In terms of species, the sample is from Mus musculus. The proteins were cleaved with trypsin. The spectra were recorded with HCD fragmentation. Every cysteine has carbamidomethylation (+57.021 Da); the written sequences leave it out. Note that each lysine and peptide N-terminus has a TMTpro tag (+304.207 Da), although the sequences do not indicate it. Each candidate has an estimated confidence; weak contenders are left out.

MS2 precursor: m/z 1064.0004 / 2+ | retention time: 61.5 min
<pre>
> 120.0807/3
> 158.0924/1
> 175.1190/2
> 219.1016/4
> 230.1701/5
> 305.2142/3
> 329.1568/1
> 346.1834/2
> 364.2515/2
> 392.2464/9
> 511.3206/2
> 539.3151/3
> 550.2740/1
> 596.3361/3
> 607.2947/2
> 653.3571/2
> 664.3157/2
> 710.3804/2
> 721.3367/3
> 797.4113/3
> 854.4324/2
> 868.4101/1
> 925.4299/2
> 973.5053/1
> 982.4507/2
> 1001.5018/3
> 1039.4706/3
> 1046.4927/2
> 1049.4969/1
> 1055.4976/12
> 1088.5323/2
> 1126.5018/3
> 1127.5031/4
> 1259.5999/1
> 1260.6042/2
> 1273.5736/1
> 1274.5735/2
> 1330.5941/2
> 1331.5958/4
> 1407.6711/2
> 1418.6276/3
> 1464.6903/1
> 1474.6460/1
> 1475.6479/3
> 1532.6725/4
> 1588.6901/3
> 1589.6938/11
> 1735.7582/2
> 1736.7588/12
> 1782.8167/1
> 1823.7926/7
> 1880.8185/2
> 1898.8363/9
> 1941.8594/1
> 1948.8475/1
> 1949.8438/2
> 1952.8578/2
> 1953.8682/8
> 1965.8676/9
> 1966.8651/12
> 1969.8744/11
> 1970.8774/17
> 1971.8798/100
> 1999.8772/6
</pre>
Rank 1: SFGGGSGFSGGGFGGGGFGGGR
Estimated confidence: 99%
Modifications: only the fixed ones | Chemical formula: C87[13C]7H132N26[15N]2O29 | Error: -1.3 ppm | Intensity explained: 28% | Protein: Keratin, type II cytoskeletal 2 epidermal (KRT2, P35908) | Observed mass: 2125.986 Da | Cleavage: one end was not made by the enzyme | Residues whose order the peaks leave open: G17-F18
Peak annotations: [(1055.4976, "parent-NH3²⁺"), (392.2464, "b1"), (1127.5031, "y14 13C"), (1039.4706, "y13"), (1126.5018, "y14"), (539.3151, "b2"), (120.0807, "imm(F)"), (721.3367, "y9"), (596.3361, "b3"), (1588.6901, "y20"), (1001.5018, "b8"), (797.4113, "b6"), (305.2142, "cleaved tag"), (175.1190, "y1"), (653.3571, "b4"), (1735.7582, "y21"), (710.3804, "b5"), (1088.5323, "b9"), (854.4324, "b7"), (346.1834, "y4"), (664.3157, "y8"), (1330.5941, "y16"), (982.4507, "y12"), (364.2515, "a1"), (925.4299, "y11"), (1260.6042, "b12 13C"), (511.3206, "a2"), (607.2947, "y7"), (158.0924, "y1-NH3"), (973.5053, "a8"), (1474.6460, "y18"), (550.2740, "y6"), (868.4101, "y10"), (1259.5999, "b12"), (1273.5736, "y15"), (329.1568, "y4-NH3")]